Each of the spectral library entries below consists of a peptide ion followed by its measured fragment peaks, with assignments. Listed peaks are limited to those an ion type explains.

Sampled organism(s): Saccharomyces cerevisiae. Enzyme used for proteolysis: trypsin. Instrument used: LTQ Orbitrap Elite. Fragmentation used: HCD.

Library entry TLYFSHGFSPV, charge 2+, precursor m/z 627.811
136.076 <0.09> "imm(Y)" / 185.092 <0.05> "int(SP)"
187.144 <0.64> "a2" / 215.139 <0.98> "b2"
302.171 <0.11> "y3" / 378.203 <0.05> "b3"
731.356 <0.03> "b6-H2O" / 806.389 <0.08> "b7"
877.416 <0.13> "y8" / 953.450 <0.17> "b8"
1022.462 <0.18> "b9-H2O" / 1040.484 <1.00> "b9"
Match confidence: 99%